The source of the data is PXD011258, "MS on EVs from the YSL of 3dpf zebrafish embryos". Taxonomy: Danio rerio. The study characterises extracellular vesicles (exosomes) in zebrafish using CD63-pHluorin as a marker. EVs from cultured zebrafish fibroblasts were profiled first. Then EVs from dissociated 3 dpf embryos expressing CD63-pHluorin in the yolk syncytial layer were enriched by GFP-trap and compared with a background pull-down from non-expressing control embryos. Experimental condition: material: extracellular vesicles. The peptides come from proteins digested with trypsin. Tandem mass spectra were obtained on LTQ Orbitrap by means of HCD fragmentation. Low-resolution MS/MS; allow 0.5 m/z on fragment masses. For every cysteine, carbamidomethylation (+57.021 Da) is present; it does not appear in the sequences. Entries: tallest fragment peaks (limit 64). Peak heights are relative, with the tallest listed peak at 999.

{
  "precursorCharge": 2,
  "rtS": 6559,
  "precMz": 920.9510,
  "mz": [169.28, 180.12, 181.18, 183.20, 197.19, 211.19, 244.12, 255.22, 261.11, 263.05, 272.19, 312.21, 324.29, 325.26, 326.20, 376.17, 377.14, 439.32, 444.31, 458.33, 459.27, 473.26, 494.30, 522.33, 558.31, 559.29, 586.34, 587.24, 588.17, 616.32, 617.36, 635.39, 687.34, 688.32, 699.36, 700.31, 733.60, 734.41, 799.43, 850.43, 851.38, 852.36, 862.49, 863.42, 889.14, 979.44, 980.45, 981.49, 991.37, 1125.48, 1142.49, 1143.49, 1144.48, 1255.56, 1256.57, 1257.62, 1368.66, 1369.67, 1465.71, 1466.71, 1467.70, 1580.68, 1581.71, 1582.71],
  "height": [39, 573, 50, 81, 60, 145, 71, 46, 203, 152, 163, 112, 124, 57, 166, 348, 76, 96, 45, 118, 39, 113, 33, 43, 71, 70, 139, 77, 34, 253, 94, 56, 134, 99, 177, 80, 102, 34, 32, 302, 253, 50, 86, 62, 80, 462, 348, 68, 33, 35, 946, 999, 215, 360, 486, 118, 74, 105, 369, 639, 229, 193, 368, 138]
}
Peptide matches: {"LM(+15.99)DPLLYEYAGTWPR": 0.99}
Mods: oxidation on M2 | Molecular formula: C86H125N19O24S | Mass error: +0.5 ppm | Cleavages seen: 12 of 14 | Neutral mass: 1839.887 Da
Peak annotations: [(244.12, "b2-NH3"), (255.22, "y2-NH3"), (261.11, "b2"), (272.19, "y2"), (376.17, "b3"), (377.14, "b3 iso1"), (458.33, "y3"), (459.27, "y3 iso1"), (473.26, "b4"), (558.31, "a5"), (559.29, "y4"), (586.34, "b5"), (616.32, "y5"), (617.36, "y5 iso1"), (687.34, "y6"), (699.36, "b6"), (700.31, "b6 iso1"), (733.60, "y12++"), (850.43, "y7"), (862.49, "b7"), (979.44, "y8"), (980.45, "y8 iso1"), (991.37, "b8"), (1125.48, "y9-NH3"), (1142.49, "y9"), (1255.56, "y10"), (1368.66, "y11"), (1465.71, "y12"), (1580.68, "y13")]